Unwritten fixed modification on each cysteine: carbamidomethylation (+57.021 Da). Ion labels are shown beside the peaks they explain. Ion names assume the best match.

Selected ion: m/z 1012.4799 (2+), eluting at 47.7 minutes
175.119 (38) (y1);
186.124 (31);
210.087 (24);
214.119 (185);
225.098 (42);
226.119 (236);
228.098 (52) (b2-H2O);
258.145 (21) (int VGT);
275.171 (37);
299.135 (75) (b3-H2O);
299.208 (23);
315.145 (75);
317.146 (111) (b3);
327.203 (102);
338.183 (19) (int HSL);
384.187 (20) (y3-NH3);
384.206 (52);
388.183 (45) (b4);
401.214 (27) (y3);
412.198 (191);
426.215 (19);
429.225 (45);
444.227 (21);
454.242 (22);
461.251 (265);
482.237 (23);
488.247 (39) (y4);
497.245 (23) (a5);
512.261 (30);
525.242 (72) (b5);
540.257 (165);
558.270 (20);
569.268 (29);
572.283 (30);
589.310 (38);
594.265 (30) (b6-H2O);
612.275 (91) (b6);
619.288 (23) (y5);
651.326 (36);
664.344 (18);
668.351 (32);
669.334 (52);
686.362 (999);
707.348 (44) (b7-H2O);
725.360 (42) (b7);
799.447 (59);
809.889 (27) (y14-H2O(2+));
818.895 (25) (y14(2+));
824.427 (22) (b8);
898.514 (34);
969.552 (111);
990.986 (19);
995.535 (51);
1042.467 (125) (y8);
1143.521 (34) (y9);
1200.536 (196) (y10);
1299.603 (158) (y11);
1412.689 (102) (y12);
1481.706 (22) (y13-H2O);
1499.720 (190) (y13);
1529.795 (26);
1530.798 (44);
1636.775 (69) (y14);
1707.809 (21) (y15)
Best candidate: (carb)-TTAAHSLVGTPYYMSPER
Assignment confidence: 0.99
Mods: carbamylation on the N-terminus
Chemical formula: C88H134N24O29S
Monoisotopic mass: 2022.9469 Da
Error: -0.8 ppm
Bonds covered: 12 of 17
Measured neutral mass: 2022.945 Da
Order not fixed by the main ion series: T1-A3, P11-Y13, P16-E17

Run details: Sample origin: Homo sapiens. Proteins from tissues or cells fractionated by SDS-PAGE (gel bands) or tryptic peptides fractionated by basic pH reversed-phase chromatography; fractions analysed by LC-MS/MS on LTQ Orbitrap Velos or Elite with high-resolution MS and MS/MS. Recorded for this sample: clinical group: histologically normal; time: adult; material: monocytes; extract: basic reversed-phase peptide fractionation; method: basic reversed-phase fractionation, LTQ Orbitrap Elite; fraction: 15. The peptide ions were fragmented by HCD.